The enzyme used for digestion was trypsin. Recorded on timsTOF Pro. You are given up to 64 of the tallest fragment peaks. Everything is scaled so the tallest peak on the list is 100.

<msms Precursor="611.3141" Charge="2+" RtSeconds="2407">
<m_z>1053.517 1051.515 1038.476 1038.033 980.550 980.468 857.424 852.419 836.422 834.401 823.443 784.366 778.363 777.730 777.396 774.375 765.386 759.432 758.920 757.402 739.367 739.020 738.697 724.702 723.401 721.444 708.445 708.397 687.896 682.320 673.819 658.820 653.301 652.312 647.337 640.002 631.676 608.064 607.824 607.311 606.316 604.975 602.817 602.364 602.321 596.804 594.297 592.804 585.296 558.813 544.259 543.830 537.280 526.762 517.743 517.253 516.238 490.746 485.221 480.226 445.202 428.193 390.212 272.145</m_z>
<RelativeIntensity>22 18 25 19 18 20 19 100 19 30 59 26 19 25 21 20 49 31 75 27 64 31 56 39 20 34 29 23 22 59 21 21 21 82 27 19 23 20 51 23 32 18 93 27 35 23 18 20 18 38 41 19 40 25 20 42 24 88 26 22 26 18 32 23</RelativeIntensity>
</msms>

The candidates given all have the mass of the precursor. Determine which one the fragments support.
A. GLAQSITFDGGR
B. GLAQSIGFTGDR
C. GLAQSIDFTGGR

Result: C, GLAQSIDFTGGR.

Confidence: confident
Peak assignments:
- 852.419: y8
- 490.746: y9^2+
- 652.312: y6
- 765.386: y7
- 517.253: y10-18^2+
- 537.280: y5
- 602.321: precursor-18^2+
- 390.212: y4
- 834.401: y8-18
- 517.743: y10-17^2+
- 980.468: y9
- 1051.515: y10